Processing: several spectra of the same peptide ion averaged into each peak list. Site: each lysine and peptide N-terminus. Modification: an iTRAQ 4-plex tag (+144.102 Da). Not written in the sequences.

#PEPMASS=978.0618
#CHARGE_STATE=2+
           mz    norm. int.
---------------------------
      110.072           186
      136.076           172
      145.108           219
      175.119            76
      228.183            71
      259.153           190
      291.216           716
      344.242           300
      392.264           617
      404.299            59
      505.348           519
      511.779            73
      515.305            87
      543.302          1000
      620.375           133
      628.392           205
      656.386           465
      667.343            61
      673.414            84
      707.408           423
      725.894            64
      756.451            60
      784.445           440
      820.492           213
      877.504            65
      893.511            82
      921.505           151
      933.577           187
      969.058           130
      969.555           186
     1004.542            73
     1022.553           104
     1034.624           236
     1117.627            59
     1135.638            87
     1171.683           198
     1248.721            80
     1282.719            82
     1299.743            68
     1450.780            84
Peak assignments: 110.072 immonium H, 145.108 cleaved tag, 259.153 b2, 291.216 y1, 344.242 a3, 392.264 y2, 505.348 y3, 511.779 b9(2+), 515.305 a5, 543.302 b5, 620.375 y4, 628.392 a6, 656.386 b6, 707.408 y5, 725.894 b13(2+), 756.451 a7, 784.445 b7, 820.492 y6, 877.504 y15(2+), 893.511 a8, 921.505 b8, 933.577 y7, 969.058 precursor-H2O(2+), 969.555 precursor-NH3(2+), 1004.542 b9-H2O, 1022.553 b9, 1034.624 y8, 1117.627 b10-H2O, 1135.638 b10, 1171.683 y9, 1248.721 b11, 1282.719 y10-NH3, 1299.743 y10, 1450.780 b13
Possible identities:
#1 GGIGNIQHTLISDITK - 99%
Molecular formula: C80[13C]6H147N23[15N]2O26; Calculated monoisotopic mass: 1954.1091 Da; Share of listed intensity explained: 94%

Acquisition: Biological source: Plasmodium falciparum. Fragmentation by HCD.